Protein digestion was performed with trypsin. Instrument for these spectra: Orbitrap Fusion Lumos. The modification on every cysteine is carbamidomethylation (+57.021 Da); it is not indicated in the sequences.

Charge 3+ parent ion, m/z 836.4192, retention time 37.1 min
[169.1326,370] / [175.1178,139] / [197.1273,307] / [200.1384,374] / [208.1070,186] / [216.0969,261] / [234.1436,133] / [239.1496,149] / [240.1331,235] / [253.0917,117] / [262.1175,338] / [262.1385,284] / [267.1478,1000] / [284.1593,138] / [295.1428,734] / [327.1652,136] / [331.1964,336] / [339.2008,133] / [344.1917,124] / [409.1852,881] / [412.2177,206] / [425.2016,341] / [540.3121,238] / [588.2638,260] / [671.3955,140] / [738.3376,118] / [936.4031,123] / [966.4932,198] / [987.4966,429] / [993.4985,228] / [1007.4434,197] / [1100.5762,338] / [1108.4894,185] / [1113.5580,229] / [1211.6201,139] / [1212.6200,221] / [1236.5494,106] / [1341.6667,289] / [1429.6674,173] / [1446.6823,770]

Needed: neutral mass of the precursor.
First m/z − 1.00728, then × 3: 2506.236 Da.

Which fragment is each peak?
y2 +DK: 262.14
y3 +Y: 425.20
y4 +Y: 588.26
y7 +NSF: 936.40
y8 +A: 1007.44
y9 +T: 1108.49
y10 +Q: 1236.55
y12 +PI: 1446.68
y17^2+: 993.50
b2 +FF: 295.14
b3 +N: 409.19
y12-17: 1429.67
a2: 267.15
int. PV-28: 169.13
int. PV: 197.13
int. SQ: 216.10
int. FN: 262.12
int. PVS: 284.16
int. PIQ: 339.20
int. SQK: 344.19
int. PVSQ: 412.22
int. PVSQK: 540.31

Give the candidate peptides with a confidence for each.
FFNLPVSQKPIQTANSFYYDK
How sure: 99%
Likely interfering peptide: DKELHDPVLSFQLSNDFHVLR/3 at m/z 837.09, with y1 175.12, y5 671.40, b6 738.34, y8 987.50, y9 1100.58